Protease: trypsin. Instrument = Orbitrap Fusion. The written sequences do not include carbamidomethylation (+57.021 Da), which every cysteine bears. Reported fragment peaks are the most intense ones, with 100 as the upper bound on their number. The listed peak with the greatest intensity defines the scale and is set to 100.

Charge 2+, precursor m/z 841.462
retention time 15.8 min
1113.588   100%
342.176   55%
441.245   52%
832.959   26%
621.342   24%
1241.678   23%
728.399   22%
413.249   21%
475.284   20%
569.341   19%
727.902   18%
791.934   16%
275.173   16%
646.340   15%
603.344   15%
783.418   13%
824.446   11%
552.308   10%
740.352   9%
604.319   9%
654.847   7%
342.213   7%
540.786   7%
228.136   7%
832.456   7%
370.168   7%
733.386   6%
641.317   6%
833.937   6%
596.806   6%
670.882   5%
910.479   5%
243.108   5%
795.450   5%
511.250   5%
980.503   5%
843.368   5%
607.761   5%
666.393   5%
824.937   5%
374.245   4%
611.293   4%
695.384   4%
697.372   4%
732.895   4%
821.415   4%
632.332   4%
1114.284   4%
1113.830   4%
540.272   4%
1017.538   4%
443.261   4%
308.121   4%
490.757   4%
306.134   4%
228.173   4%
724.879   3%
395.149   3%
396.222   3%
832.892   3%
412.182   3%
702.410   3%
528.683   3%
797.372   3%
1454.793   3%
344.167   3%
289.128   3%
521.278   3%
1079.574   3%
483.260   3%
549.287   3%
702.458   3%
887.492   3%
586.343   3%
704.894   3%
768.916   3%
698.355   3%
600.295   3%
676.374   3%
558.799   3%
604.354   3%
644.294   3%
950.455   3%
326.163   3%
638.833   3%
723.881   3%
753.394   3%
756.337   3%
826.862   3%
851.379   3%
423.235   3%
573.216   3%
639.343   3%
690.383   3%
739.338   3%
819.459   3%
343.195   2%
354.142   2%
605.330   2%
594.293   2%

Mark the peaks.
y3 +GAK	275.173
y4 +V	374.245
y5 +T	475.284
y6 +Q	603.344
y7 +V	702.410
y9 +NA	887.492
y11 +PE	1113.588
y12 +K	1241.678
y12 2+	621.342
y13 2+ +V	670.882
y14 +N	1454.793
y14 2+	727.902
y15 2+ +Q	791.934
b2 +VQ	228.136
b3 +N	342.176
b4 +V	441.245
b5 +K	569.341
b6 +P	666.393
b7 +E	795.450
b9 +NA	980.503
b9 2+	490.757
b10 +V	1079.574
b11 2+ +Q	604.319
b12 2+ +T	654.847
b14 2+ +VG	732.895
y15-NH3 2+	783.418
b4-H2O	423.235
b5-NH3	552.308
b12-NH3 2+	646.340
b13-H2O 2+	695.384
b14-H2O 2+	723.881
a4	413.249
precursor-H2O 2+	832.456
precursor-NH3 2+	832.959
internal QN	243.108
internal NVK	342.213
internal PENA	412.182
internal PENAV	511.250
y14 2+ isotope	728.399

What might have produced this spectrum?
VQNVKPENAVQTVGAK - secure, 99%

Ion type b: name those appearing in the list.
b2, b3, b4, b5, b6, b7, b9, b10, b11, b12 and b14.

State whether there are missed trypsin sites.
The peptide contains none.

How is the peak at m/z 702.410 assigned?
What appears at m/z 702.410 is y7, namely the last 7 residues (VQTVGAK), charge 1+.

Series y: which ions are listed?
y3, y4, y5, y6, y7, y9, y11, y12, y13, y14 and y15.